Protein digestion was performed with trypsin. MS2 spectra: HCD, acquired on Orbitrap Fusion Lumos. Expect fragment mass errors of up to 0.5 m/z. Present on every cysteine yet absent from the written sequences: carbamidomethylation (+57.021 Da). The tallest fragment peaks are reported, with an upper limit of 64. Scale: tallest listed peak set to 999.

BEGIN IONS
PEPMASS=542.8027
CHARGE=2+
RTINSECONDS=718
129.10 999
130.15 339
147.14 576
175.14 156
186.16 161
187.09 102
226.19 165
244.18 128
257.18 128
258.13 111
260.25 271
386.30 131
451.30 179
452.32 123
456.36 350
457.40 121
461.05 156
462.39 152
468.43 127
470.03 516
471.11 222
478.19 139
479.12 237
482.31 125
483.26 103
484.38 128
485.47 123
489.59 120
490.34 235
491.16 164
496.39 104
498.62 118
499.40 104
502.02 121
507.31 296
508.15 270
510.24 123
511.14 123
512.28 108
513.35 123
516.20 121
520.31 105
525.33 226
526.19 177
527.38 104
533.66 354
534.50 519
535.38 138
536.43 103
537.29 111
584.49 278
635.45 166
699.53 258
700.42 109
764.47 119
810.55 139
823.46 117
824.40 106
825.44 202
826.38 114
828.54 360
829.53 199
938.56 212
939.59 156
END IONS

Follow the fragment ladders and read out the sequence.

The precursor has m/z 542.8027 and charge 2+, which gives a neutral mass of 1083.591 Da.

The y ladder begins at 19.018 (water plus a proton) and is read from the C-terminus:
y1 147.14: +128.12 = K/Q
y2 260.25: +113.11 = L/I
y4 456.36: +196.11 = a gap (could be P + V, in either order)
y5 584.49: +128.13 = K/Q
y6 699.53: +115.04 = D
y7 828.54: +129.01 = E
MH+ - last y ion: 256.06 = possibly K/Q + K/Q

From a start of one proton (1.007), the b ions read from the N-terminal end:
b? 129.10: +128.09 = a gap (could be K/Q, or A + G, in either order)
b? 257.18: +128.08 = K/Q
b? 386.30: +129.12 = E
b? 825.44: +439.14 = a gap (residues unknown)
b? 938.56: +113.12 = L/I
From the last b ion up to MH+ less water: 128.03 = K/Q

Result: [128.09](K/Q)ED(K/Q)[196.11]L(K/Q), incomplete where a mass is shown. L is written for L/I.

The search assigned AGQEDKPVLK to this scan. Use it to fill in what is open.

Gap 128.09 -> AG (128.059)
Gap 196.11 -> PV (196.121)
Its calculated mass is 1083.592 Da, and the precursor gives 1083.591.

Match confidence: 0.99
Interpreted peaks: 129.10 -> b2; 147.14 -> y1; 257.18 -> b3; 260.25 -> y2; 386.30 -> b4; 456.36 -> y4; 457.40 -> y4 M+1; 470.03 -> b9²⁺ or y8-H2O²⁺; 507.31 -> y9²⁺; 533.66 -> prec-H2O²⁺; 584.49 -> y5; 699.53 -> y6; 700.42 -> y6 M+1; 810.55 -> y7-H2O; 825.44 -> b8; 826.38 -> b8 M+1; 828.54 -> y7; 829.53 -> y7 M+1; 938.56 -> b9